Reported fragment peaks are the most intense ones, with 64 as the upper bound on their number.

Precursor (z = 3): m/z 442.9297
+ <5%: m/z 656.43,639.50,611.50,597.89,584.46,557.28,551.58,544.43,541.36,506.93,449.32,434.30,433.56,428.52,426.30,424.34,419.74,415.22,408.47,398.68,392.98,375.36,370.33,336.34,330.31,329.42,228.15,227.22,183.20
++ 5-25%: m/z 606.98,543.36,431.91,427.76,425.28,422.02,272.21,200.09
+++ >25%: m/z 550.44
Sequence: (cam)-GLSDILKPALSR - leaning, 75%
Neutral mass: 1325.767 Da
Assignments:
m/z 506.93: y9++
m/z 550.44: y10++
m/z 606.98: y11++
m/z 228.15: b2
m/z 656.43: b6
m/z 200.09: a2
m/z 272.21: y5++ or b5++
m/z 543.36: y5 or b5

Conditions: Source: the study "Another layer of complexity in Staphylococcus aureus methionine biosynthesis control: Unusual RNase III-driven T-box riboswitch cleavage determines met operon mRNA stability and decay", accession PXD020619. Sampled organism(s): Staphylococcus aureus subsp. aureus str. Newman. Conditions of this sample: strain: Newman; material: cells; medium: chemically defined medium without methionine; treatment: methionine addition after methionine deprivation; dose: 10 mM methionine; time: 240 min after methionine addition; method: Orbitrap Elite, label-free. The digestion used trypsin. The technique used to fragment the peptides was CID. Fragments were measured at unit resolution, so match them within 0.5 m/z.